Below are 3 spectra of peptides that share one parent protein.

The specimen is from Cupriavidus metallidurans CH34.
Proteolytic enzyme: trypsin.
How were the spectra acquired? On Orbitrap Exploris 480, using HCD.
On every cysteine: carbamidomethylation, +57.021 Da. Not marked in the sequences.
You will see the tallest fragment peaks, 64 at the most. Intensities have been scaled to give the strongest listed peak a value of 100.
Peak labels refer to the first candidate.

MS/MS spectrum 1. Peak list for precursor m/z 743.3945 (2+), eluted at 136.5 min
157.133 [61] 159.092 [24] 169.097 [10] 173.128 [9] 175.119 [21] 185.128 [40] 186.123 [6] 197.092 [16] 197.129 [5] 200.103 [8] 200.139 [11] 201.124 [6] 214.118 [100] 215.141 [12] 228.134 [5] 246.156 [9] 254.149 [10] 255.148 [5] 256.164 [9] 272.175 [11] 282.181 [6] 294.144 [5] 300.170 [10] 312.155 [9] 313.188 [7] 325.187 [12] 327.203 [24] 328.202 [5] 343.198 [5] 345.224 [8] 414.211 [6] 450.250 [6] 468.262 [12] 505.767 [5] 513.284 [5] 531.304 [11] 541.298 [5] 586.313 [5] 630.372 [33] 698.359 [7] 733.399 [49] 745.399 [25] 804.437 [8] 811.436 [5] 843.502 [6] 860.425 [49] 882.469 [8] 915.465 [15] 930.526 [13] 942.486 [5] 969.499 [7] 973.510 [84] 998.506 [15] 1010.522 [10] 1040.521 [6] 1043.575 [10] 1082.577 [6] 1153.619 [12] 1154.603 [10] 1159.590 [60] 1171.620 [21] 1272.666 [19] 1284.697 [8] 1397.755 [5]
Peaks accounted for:
175.119 y1 +R
246.156 y2 +A
345.224 y3 +V
531.304 y4 +W
630.372 y5 +V
745.399 y6 +D
860.425 y7 +D
973.510 y8 +L
1159.590 y9 +W
1272.666 y10 +L
214.118 b2 +VN
327.203 b3 +L
513.284 b4 +W
328.202 y3-NH3
197.092 b2-NH3
186.123 a2
200.139 NL-CO internal
228.134 NL internal
272.175 LW-CO internal
300.170 LW internal
414.211 NLW internal
159.092 immonium W
Proposed peptide: VNLWLDDVWVAR
Estimated probability: 0.99

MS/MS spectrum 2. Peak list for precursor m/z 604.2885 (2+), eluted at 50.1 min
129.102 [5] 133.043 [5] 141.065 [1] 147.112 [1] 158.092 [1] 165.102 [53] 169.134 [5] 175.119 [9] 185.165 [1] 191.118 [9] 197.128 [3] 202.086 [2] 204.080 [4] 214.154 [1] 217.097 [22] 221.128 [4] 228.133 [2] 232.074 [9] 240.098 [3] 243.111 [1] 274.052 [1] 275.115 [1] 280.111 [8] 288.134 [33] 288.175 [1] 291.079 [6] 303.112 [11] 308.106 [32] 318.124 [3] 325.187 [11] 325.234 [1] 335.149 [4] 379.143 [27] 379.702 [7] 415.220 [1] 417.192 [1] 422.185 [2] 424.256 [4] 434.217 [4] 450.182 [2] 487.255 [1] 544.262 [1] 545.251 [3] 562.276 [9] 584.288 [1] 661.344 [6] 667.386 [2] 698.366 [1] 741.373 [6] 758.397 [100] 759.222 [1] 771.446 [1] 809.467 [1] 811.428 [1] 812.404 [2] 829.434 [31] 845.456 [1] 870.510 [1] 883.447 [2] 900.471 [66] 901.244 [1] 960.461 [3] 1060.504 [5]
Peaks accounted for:
175.119 y1 +R
335.149 y2 +C
434.217 y3 +V
562.276 y4 +Q
661.344 y5 +V
758.397 y6 +P
379.702 y6^2
829.434 y7 +A
415.220 y7^2
900.471 y8 +A
1060.504 y9 +C
308.106 b2 +FC
379.143 b3 +A
450.182 b4 +A
158.092 y1-NH3
318.124 y2-NH3
417.192 y3-NH3
544.262 y4-H2O
545.251 y4-NH3
741.373 y6-NH3
812.404 y7-NH3
883.447 y8-NH3
280.111 a2
422.185 a4
169.134 PV-CO internal
197.128 PV internal
204.080 CA-CO internal
228.133 VQ internal
232.074 CA internal
303.112 CAA internal
325.187 PVQ internal
424.256 PVQV internal
584.288 PVQVC internal
133.043 immonium C(cam)
Proposed peptide: FCAAPVQVCR
Estimated probability: 0.99

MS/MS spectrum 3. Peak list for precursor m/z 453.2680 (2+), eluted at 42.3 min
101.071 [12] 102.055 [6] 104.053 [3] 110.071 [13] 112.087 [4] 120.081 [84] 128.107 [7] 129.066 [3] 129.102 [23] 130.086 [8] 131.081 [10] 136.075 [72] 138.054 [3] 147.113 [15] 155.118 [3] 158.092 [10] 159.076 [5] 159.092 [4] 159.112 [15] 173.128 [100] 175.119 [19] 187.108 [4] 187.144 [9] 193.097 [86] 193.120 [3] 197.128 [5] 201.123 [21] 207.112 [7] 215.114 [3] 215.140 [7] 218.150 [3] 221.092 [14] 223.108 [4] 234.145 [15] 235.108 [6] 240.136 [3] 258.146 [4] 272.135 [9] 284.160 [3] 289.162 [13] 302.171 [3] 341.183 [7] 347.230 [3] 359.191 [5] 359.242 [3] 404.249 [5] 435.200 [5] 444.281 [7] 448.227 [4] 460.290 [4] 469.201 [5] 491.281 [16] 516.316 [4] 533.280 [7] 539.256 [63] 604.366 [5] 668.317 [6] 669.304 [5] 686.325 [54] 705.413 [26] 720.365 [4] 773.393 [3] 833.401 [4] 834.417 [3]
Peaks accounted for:
147.113 y1 +K
234.145 y2 +S
347.230 y3 +I
404.249 y4 +G
491.281 y5 +S
604.366 y6 +L
705.413 y7 +T
201.123 b2 +TV
302.171 b3 +T
129.102 y1-H2O
130.086 y1-NH3
284.160 b3-H2O
173.128 a2
240.136 LSG-H2O internal
258.146 LSG internal
359.191 TLSG internal
Proposed peptide: TVTLSGISK
Estimated probability: 0.99

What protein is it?
Arginine biosynthesis bifunctional protein ArgJ (argJ, Q1LIN7).

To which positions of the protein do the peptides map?
FCAAPVQVCR (56-65), TVTLSGISK (174-182), VNLWLDDVWVAR (342-353).

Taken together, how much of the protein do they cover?
31/408 residues (8%).